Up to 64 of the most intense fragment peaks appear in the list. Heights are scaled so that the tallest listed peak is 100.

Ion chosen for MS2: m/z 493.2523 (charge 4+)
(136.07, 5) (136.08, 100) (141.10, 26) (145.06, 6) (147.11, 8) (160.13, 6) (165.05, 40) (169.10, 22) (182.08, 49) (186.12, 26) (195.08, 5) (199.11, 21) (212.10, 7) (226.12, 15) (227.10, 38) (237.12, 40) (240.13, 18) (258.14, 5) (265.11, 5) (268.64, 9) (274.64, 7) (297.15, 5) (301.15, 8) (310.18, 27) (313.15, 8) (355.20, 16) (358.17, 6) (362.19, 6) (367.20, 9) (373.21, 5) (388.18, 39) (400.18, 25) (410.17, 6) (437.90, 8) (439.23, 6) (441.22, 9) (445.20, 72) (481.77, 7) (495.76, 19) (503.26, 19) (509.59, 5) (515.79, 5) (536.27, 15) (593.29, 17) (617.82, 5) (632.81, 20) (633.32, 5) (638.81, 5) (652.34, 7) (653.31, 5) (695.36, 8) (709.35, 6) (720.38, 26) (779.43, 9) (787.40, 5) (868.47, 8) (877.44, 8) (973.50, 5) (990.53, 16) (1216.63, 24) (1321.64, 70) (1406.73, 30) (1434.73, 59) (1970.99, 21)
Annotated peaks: 182.08 (y1), 310.18 (y2), 439.23 (y3), 536.27 (y4), 268.64 (y4++), 515.79 (y9++), 145.06 (b1), 445.20 (b4), 632.81 (b11++), 1321.64 (b12), 441.22 (b12+++), 1434.73 (b13), 313.15 (b3-NH3), 388.18 (b7-H2O++), 709.35 (b13-NH3++), 1406.73 (a13), 141.10 (int PA-CO), 169.10 (int PA), 186.12 (int GK), 199.11 (int PE-CO), 212.10 (int PN), 226.12 (int PAG), 227.10 (int PE), 240.13 (int EK-H2O), 258.14 (int EK), 301.15 (int GKD), 355.20 (int PEK), 652.34 (int PNHFR), 136.08 (imm. Y)
Best match: (+57.02)-SGKDPNHFRPAGLPEKY - 40%; else SGK(+57.02)DPNHFRPAGLPEKY - 15%; else SGKDPNH(+57.02)FRPAGLPEKY - 15%
The site of the modification is ambiguous.
Observed mass: 1968.980 Da

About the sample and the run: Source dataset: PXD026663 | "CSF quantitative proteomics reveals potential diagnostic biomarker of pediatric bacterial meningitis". The sample comes from Homo sapiens. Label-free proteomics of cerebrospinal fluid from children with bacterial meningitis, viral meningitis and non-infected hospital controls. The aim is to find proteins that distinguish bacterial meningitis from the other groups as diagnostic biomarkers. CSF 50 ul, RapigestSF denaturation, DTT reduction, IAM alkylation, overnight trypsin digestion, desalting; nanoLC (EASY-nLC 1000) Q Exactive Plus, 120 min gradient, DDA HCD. The sample: material: cerebrospinal fluid. Digested with trypsin. Note that fragments of known charge are reported as if singly charged.